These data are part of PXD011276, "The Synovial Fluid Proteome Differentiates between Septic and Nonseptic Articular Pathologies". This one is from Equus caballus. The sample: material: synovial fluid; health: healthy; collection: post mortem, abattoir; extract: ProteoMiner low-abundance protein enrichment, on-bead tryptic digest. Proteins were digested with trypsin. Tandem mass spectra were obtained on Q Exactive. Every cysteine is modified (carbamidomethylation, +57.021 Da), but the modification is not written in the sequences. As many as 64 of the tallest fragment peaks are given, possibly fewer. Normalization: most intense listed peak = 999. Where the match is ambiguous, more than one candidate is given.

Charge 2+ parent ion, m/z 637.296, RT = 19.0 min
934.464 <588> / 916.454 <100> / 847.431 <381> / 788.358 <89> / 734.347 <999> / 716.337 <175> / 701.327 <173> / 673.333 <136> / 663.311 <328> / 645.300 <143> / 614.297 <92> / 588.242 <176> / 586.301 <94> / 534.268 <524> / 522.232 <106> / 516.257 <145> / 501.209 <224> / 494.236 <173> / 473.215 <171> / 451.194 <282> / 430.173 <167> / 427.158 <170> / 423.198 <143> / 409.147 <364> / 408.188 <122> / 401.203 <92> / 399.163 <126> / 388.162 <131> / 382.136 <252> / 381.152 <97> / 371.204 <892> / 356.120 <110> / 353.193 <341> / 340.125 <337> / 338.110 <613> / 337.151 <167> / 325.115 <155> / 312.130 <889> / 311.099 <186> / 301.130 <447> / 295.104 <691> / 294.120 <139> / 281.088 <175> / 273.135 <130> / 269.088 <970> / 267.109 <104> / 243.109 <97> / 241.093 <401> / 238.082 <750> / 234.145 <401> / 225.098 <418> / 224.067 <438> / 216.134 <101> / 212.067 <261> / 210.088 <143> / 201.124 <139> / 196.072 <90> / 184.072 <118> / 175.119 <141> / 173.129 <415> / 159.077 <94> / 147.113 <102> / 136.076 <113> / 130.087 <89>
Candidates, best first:
- D(-h2o)GGGASLAEYHSK (prob. 85%)
Explained intensity: 66%
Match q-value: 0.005
Protein: Apolipoprotein A-I (APOA1, A0A9L0RR06)
Protein positions: 191-203
Annotated peaks:
130.09	y1-NH3
136.08	Imm-Y
147.11	y1
159.08	AS internal
173.13	SL-CO internal
184.07	a3
201.12	SL internal
212.07	b3
216.13	y2-H2O
225.10	HS internal
234.15	y2
241.09	a4
243.11	GGGA internal
269.09	b4
273.14	YH-CO internal
301.13	YH internal
312.13	a5
340.13	b5
353.19	y3-H2O
371.20	y3
388.16	YHS internal
399.16	a6
401.20	SLAE internal
409.15	b6-H2O
427.16	b6
430.17	EYH internal
501.21	AEYH internal
516.26	y4-H2O
522.23	b7-H2O
534.27	y4
645.30	y5-H2O
663.31	y5
716.34	y6-H2O
734.35	y6
847.43	y7
916.45	y8-H2O
934.46	y8